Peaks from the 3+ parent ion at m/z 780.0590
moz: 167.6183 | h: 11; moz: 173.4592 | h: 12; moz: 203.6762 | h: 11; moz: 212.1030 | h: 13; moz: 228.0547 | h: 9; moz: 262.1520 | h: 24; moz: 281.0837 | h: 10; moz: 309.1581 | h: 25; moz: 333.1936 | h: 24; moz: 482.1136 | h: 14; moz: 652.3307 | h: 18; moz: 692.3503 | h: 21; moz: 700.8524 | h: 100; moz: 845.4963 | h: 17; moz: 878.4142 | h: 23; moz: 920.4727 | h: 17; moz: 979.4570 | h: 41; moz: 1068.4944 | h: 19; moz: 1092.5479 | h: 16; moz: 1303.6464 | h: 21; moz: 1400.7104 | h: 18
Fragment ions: 333.1936: y2; 878.4142: y7; 979.4570: y8; 1092.5479: y9; 1303.6464: y11; 652.3307: y11++; 1400.7104: y12; 700.8524: y12++; 920.4727: b8-H2O; 212.1030: int. PN; 309.1581: int. PPN
What it could be:
1. FMVQTIFAPPNITDMEAVWK, 0.90
PTMs: none | Calculated mass: 2337.1537 Da | Explained intensity: 68% | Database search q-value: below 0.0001 | Observed mass: 2337.155 Da | Residues the ladder does not order: F1-A8, P10-N11, D14-V18, W19-K20

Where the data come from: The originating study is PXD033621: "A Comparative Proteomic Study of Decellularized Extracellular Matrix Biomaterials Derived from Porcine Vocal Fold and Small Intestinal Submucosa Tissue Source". Source species: Sus scrofa. Sample details: material: vocal fold; treatment: decellularized. The protease here was trypsin. The spectra were recorded on Orbitrap Fusion.